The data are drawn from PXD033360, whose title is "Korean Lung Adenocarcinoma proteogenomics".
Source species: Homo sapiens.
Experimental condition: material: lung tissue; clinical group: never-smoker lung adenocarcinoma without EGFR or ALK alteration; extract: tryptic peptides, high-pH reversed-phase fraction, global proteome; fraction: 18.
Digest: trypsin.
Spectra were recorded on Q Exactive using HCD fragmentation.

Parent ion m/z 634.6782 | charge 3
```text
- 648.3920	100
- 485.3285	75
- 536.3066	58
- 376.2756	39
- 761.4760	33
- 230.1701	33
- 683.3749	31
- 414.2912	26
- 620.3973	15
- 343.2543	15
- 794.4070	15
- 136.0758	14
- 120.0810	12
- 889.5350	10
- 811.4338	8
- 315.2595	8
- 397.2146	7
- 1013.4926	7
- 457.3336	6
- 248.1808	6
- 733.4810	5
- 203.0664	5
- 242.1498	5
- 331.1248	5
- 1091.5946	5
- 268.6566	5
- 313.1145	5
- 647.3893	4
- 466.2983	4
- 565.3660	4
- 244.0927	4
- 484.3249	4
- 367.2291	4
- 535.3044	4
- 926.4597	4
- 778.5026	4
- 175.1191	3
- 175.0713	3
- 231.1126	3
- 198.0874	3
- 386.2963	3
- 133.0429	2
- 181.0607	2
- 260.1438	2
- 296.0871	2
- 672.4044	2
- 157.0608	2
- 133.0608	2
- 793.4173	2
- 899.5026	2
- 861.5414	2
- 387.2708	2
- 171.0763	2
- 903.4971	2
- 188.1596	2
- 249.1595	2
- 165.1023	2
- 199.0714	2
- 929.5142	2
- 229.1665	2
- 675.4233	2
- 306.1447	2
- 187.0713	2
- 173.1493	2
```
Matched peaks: y1 +K[TMT6plex] (376.2756), y2 +C[Carbamidomethyl] (536.3066), y2++ (268.6566), y3 +F (683.3749), y4 +Q (811.4338), y5 +D (926.4597), y6 +S (1013.4926), b1 +[TMT6plex]-I (343.2543), b2 +A (414.2912), b3 +A (485.3285), b4 +Y (648.3920), b5 +L (761.4760), b6 +Q (889.5350), b8 +SD (1091.5946), y2-NH3++ (260.1438), y4-H2O (793.4173), y4-NH3 (794.4070), a1 (315.2595), a2 (386.2963), a3 (457.3336), a4 (620.3973), a5 (733.4810), a6 (861.5414), int(SD-CO) (175.0713), int(SD) (203.0664), int(LQ) (242.1498), int(DQ) (244.0927), int(AAY) (306.1447), int(QSD-H2O) (313.1145), int(QSD) (331.1248), imm F (120.0810), imm C(cam) (133.0429), imm Y (136.0758), cleaved tag (230.1701)
ID: [TMT6plex]-IAAYLQSDQFC[Carbamidomethyl]K[TMT6plex]
Confidence in the match: 0.99
Alternative assignments: none
Elemental formula: C80[13C]8H138N18[15N]2O24S | Calculated monoisotopic mass: 1901.0123 Da | Mass error: +0.3 ppm | Share of listed intensity explained: 87% | Protein match: Glutathione S-transferase Mu 3 (GSTM3, P21266) | Residues: 198-209 | Precursor neutral mass: 1901.013 Da | Order not shown by the fragments: none